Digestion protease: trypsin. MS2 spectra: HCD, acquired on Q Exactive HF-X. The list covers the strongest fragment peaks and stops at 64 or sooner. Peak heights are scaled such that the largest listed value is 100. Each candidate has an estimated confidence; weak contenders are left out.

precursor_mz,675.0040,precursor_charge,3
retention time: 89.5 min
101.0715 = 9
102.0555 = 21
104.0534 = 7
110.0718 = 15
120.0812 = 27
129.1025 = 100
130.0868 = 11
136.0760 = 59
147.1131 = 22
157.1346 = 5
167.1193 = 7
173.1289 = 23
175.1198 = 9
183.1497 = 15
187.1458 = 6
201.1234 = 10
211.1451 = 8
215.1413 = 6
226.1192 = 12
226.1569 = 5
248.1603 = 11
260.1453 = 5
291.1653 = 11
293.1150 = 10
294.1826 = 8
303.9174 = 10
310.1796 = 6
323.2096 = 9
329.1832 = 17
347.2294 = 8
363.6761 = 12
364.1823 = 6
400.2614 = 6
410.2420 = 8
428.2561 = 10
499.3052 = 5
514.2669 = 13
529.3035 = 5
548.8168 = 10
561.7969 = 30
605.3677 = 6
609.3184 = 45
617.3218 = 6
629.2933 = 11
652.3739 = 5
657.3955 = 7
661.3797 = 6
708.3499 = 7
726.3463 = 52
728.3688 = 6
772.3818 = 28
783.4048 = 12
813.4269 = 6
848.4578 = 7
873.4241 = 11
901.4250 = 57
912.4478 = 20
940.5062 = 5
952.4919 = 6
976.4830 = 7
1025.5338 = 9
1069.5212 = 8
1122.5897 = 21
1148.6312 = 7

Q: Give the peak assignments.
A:
- 147.1131: y1
- 310.1796: y2
- 652.3739: y5
- 783.4048: y6
- 912.4478: y7
- 1025.5338: y8
- 1122.5897: y9
- 561.7969: y9 2+
- 940.5062: y15 2+
- 609.3184: b5
- 772.3818: b6
- 901.4250: b7
- 129.1025: y1-H2O
- 130.0868: y1-NH3
- 873.4241: a7
- 102.0555: immonium E
- 104.0534: immonium M
- 136.0760: immonium Y

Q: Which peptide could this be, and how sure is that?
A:
#1 C[Pyro-carbamidomethyl]RVPIYEPLEMDKVYK [probable]

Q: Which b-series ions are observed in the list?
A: b5, b6 and b7.

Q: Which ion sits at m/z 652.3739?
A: The peak at m/z 652.3739 comes from y5, that is, the last 5 residues (DKVYK), charge 1+.

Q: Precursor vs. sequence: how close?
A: Referenced to the computed m/z of 675.0058, the error is -2.6 ppm.

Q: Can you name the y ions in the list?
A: y1, y2, y5, y6, y7, y8, y9 and y15.